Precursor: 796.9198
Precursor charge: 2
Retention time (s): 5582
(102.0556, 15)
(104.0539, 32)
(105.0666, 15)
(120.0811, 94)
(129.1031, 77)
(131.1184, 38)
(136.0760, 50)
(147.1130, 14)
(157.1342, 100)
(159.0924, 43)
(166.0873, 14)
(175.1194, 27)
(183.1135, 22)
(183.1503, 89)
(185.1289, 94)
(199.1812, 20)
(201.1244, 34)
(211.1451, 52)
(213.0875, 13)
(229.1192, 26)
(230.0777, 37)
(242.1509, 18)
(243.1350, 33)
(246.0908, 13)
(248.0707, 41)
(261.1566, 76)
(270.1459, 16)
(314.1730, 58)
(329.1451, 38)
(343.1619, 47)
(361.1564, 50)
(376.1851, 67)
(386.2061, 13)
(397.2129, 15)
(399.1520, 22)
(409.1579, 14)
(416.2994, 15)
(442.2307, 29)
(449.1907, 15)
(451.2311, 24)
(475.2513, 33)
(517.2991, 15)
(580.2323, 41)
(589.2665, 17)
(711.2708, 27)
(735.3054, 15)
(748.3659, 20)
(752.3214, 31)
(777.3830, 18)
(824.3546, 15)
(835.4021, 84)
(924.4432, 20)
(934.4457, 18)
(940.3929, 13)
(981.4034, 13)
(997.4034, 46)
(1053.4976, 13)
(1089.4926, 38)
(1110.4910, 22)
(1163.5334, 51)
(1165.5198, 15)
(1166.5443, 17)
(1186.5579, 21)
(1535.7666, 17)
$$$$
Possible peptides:
1. ALELLEFMELEQK	very high
Modifications: none
Molecular formula: C72H117N15O23S
Theoretical neutral mass: 1591.8167 Da
Precursor mass error: +5.2 ppm
Precursor neutral mass: 1591.825 Da
Residues whose order the peaks leave open: A1-L2, M8-E9, L10-Q12
Peak labels: y(1) = 147.1130, y(4) = 517.2991, y(6) = 777.3830, y(7) = 924.4432, y(8) = 1053.4976, b(2) = 185.1289, b(3) = 314.1730, y(1)-H2O = 129.1031, y(3)-H2O = 386.2061, a(2) = 157.1342, E immonium = 102.0556, M immonium = 104.0539, F immonium = 120.0811
Probable second peptide in the scan: LDNVM[Oxidation]YMNIINDVSC[Carbamidomethyl]LVDNK, charge 3, m/z 796.04; its peaks: b(2) = 229.1192, y(2) = 261.1566, b(3) = 343.1619, y(3) = 376.1851, b(4) = 442.2307, y(4) = 475.2513, b(5) = 589.2665, y(6) = 748.3659, y(7) = 835.4021, b(9) = 1110.4910, y(10) = 1163.5334

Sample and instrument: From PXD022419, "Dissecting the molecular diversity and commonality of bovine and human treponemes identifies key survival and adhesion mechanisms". Conditions of this sample: organism: Treponema sp. T19; material: cell pellet. The protein sample was treated with trypsin for digestion. The instrument in this experiment was Q Exactive.